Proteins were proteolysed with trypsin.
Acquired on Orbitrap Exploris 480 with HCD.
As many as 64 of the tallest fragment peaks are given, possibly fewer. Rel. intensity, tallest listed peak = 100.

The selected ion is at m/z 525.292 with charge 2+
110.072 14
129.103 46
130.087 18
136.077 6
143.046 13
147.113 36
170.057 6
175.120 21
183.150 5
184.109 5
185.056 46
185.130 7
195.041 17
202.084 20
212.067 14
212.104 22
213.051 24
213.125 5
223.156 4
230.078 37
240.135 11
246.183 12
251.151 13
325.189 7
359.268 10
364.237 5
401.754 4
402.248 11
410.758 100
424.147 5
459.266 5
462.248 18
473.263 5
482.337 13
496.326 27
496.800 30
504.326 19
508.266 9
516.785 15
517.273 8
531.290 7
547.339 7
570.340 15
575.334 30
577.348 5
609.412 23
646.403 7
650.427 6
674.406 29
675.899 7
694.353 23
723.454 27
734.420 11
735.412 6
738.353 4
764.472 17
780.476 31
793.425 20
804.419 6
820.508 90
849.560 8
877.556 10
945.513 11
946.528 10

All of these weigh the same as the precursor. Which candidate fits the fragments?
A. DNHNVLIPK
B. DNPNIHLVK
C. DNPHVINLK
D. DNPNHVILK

Pick B, DNPNIHLVK. Matched b and y fragment ions: 4 for A, 9 for B, 5 for C and 6 for D.

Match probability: 0.99
Marked peaks: immonium H at 110.072; y1-H2O at 129.103; y1-NH3 at 130.087; y1 at 147.113; internal NP-CO at 184.109; a2 at 202.084; b2-H2O at 212.067; internal NP at 212.104; b2-NH3 at 213.051; internal IH-CO at 223.156; b2 at 230.078; y2 at 246.183; internal IH at 251.151; internal PNI at 325.189; y3 at 359.268; internal IHL at 364.237; y7-NH3^2 at 402.248; y7^2 at 410.758; b4-NH3 at 424.147; y8-NH3^2 at 459.266; internal PNIH at 462.248; y4 at 496.326; p-NH3^2 at 516.785; internal PNIHL at 575.334; y5 at 609.412; internal PNIHLV at 674.406; y6 at 723.454; y7 at 820.508